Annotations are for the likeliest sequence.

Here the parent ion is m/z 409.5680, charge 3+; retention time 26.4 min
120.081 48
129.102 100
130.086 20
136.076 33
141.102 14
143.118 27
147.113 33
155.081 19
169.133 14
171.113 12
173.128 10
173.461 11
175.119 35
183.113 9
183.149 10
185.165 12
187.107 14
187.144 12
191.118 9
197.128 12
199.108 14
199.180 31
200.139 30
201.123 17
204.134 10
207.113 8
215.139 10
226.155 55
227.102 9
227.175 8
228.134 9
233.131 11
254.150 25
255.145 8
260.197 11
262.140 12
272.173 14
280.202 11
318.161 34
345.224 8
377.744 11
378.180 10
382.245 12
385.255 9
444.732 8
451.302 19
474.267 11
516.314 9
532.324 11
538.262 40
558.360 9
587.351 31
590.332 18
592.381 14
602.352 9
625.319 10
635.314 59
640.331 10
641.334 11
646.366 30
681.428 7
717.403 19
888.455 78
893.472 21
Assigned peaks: 120.08: immonium F; 175.12: y1; 183.15: a2; 254.15: internal PGV; 318.16: y5++; 345.22: b7++; 382.25: internal KPGV; 444.73: y8++; 538.26: y4; 592.38: b6; 635.31: y5; 888.46: y8
Ranking:
1) IPKPGVPESFR, 90%
Formula: C57H91N15O15
Calculated monoisotopic mass: 1225.6819 Da
Matched intensity: 30%
Backbone bonds with an ion: 4 of 10
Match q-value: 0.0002
Observed mass: 1225.682 Da

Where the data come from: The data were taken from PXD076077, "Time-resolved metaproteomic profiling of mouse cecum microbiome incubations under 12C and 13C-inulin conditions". Proteolysis: trypsin. Instrument and fragmentation method: Orbitrap Fusion, HCD.